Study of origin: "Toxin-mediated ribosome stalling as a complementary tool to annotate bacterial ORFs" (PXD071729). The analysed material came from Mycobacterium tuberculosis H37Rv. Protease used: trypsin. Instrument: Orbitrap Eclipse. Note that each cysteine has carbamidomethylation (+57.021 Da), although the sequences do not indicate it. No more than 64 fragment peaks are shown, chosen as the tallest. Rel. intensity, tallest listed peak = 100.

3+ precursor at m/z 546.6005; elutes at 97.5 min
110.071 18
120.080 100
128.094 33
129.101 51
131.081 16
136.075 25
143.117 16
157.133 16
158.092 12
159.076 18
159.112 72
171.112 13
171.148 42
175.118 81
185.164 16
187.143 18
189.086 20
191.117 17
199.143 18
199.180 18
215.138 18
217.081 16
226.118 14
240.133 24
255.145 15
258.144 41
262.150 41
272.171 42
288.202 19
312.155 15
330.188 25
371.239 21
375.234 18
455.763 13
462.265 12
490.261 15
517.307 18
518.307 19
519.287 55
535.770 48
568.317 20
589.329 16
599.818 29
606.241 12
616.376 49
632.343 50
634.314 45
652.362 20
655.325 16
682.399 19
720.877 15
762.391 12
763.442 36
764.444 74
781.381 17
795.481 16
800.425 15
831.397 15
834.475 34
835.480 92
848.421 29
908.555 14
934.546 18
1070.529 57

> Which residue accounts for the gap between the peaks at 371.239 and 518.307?
They sit 147.068 apart, and that matches phenylalanine (F) (residue mass 147.068).

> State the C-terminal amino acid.
It is arginine (R).

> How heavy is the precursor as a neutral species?
1636.780 Da [(m/z − 1.00728) × 3].

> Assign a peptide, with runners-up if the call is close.
- DTLEM[Oxidation]IASENFVPR (99%)

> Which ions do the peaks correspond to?
imm. F 120.080
y1-NH3 158.092
y1 175.118
a2 189.086
b2 217.081
y2-NH3 255.145
y2 272.171
b3-H2O 312.155
y3 371.239
y4 518.307
b5 606.241
y5 632.343
b6-CH4SO 655.325
y7-NH3 831.397
y7 848.421

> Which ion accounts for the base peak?
m/z 120.080 corresponds to imm. F, i.e. the immonium ion of phenylalanine.

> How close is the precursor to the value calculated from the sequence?
Taking 546.5995 as the calculated m/z, the error equals +1.8 ppm.